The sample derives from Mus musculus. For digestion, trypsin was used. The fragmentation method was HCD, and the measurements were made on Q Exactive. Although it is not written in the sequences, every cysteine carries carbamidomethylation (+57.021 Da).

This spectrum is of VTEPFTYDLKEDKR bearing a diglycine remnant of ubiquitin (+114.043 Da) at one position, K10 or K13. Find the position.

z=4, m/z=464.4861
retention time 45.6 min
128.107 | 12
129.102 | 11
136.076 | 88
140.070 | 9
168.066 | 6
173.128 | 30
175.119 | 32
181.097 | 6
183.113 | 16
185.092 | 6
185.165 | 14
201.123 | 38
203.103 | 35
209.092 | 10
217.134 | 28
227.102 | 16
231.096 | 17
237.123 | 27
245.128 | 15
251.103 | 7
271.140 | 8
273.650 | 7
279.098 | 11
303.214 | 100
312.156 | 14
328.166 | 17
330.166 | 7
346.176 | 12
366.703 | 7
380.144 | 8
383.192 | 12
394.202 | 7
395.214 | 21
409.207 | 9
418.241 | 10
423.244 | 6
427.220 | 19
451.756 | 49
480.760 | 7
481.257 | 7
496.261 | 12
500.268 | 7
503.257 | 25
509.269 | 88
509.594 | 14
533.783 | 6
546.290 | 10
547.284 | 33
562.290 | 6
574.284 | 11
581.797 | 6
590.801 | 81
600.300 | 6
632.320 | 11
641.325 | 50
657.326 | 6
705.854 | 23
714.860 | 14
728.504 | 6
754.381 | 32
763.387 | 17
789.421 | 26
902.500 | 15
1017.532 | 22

So it is K10: VTEPFTYDLK[+114.0429]EDKR. For y2 at 303.214, y3 at 418.241 and y4 at 547.284, K10 gives a match and placement on K13 gives none.

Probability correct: 0.99
Ion assignments:
175.119: y1
303.214: y2
418.241: y3
547.284: y4
789.421: y5
395.214: y5++
902.500: y6
451.756: y6++
1017.532: y7
509.269: y7++
590.801: y8++
394.202: y8+++
641.325: y9++
714.860: y10++
763.387: y11++
201.123: b2
330.166: b3
427.220: b4
574.284: b5
500.268: y7-H2O++
581.797: y8-H2O++
632.320: y9-H2O++
705.854: y10-H2O++
754.381: y11-H2O++
183.113: b2-H2O
312.156: b3-H2O
409.207: b4-H2O
657.326: b6-H2O
173.128: a2
546.290: a5
203.103: internal TE-CO
209.092: internal EP-H2O
217.134: internal PF-CO
227.102: internal EP
231.096: internal TE
245.128: internal PF
251.103: internal YD-CO
279.098: internal YD
328.166: internal PFT-H2O
346.176: internal PFT
380.144: internal TYD
600.300: internal DLK[+114.0429]E
136.076: imm. Y